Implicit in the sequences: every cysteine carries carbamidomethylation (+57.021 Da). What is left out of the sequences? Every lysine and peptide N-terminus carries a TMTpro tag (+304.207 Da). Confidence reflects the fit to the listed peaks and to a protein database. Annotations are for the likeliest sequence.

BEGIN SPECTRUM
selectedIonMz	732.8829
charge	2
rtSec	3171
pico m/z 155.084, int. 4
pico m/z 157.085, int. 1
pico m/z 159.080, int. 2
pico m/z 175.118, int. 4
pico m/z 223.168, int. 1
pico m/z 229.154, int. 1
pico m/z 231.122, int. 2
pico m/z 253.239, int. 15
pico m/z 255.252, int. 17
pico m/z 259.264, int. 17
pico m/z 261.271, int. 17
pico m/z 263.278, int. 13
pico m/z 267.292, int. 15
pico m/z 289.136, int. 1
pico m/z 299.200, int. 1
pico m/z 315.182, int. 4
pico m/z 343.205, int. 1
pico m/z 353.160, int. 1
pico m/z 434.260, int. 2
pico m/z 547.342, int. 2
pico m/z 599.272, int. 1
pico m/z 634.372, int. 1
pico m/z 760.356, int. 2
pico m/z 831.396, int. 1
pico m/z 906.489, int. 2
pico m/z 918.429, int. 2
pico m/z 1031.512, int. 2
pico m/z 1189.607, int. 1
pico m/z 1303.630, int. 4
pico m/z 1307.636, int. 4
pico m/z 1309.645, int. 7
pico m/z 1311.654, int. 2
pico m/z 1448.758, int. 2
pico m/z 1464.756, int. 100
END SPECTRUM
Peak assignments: p (1464.756), y1 (175.118), y11 (1031.512), b2 (547.342), y10 (918.429), y8 (760.356), b1 (434.260), b7 (906.489), y9 (831.396), y6-NH3 (599.272), b3 (634.372), b10 (1189.607)
Sequence: ELSAGSGPGETR
ID confidence: very likely
Other possibilities: none close
Modifications: only the fixed ones
Molecular formula: C54[13C]7H102N16[15N]2O23
Monoisotopic mass: 1463.7541 Da
Precursor mass error: -1.9 ppm
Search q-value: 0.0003
Residues whose order the peaks leave open: G5-G7, P8-E10

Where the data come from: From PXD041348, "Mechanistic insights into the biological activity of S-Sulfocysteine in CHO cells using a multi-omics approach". The sample under study is from Cricetulus griseus. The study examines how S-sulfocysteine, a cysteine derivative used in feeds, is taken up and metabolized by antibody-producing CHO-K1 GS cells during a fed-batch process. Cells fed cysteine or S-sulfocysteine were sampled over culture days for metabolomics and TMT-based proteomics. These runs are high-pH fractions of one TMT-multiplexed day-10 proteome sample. Sample details: run type: fraction series; strain: CHO-K1 GS; material: cells; extract: tryptic peptides, high pH reversed-phase fraction; fraction: fraction 1. The protein sample was treated with trypsin for digestion. Source instrument: timsTOF Pro.